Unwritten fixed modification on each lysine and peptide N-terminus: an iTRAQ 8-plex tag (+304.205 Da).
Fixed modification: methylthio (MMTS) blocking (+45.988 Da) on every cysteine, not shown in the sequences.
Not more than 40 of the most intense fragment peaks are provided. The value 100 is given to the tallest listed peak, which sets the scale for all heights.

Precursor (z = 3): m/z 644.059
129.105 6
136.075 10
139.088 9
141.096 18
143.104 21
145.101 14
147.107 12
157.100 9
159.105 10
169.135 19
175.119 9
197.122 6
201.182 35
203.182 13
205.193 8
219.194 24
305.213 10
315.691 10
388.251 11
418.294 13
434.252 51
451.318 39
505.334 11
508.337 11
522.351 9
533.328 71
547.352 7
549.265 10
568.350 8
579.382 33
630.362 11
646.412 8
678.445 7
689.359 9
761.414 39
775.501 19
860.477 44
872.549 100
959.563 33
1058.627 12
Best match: EVPMVVVPPVGAK 0.99
Mods: only the fixed ones | Share of listed intensity explained: 61% | Bonds covered: 11 of 12 | Measured neutral mass: 1929.155 Da | Order not fixed by the main ion series: P3-M4
Matched peaks: 872.55 (y6), 533.33 (b2), 434.25 (b1), 860.48 (b5), 761.41 (b4), 451.32 (y1), 959.56 (b6), 579.38 (y3), 775.50 (y5), 1058.63 (b7), 388.25 (y5^2+), 505.33 (a2), 305.21 (intact tag), 522.35 (y2), 678.45 (y4)

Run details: The biological material was derived from Homo sapiens. Conditions of this sample: strain: Calu-3; material: cells. Digestion protease: trypsin. Data acquired on TripleTOF 5600.